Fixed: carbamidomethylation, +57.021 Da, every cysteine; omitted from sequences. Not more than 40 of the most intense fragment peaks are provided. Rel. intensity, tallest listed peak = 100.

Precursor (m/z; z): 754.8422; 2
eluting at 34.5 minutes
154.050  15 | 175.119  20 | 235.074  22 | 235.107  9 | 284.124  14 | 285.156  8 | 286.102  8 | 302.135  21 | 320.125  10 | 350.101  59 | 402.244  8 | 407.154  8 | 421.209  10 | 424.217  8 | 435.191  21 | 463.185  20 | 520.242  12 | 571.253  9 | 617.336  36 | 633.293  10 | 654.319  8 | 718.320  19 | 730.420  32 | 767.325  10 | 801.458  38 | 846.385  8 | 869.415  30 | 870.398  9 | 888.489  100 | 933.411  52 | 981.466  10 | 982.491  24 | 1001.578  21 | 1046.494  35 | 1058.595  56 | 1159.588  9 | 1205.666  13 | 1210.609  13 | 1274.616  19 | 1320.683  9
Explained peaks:
- y3, 424.217
- y4, 571.253
- y5, 718.320
- y6, 846.385
- y7, 933.411
- y8, 1046.494
- y9, 1159.588
- y10, 1274.616
- b2, 235.074
- b3, 350.101
- b4, 463.185
- y5-CH4SO, 654.319
- y7-CH4SO, 869.415
- y8-CH4SO, 982.491
- y10-CH4SO, 1210.609
- b3-CH4SO, 286.102
- a4, 435.191
Potential peptides:
  SM(ox)DLLSQFM(ox)NYK, very high, 99%
Mods: oxidation on M2 and oxidation on M9
Monoisotopic mass: 1507.6687 Da
Mass error: +0.8 ppm
Matched intensity: 43%
Backbone bonds with an ion: 8 of 11
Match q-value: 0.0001
Neutral mass: 1507.670 Da
Another precursor seems to contribute: VSDFGLSALSQQVR (2+, m/z 753.90): y1 175.119, b3 302.135, y3 402.244, y5 617.336, y6 730.420, y7 801.458, y8 888.489, y9 1001.578, y10 1058.595, y11 1205.666, y12 1320.683

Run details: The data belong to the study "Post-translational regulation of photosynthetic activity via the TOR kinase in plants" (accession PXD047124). Source species: Nicotiana benthamiana. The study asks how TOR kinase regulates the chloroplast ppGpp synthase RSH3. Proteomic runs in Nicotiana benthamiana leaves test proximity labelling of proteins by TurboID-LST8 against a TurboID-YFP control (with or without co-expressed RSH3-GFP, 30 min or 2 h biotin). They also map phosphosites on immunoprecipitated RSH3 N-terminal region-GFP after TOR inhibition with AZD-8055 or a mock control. Protease used: trypsin. Instrument used: Q Exactive. Fragmentation used: HCD.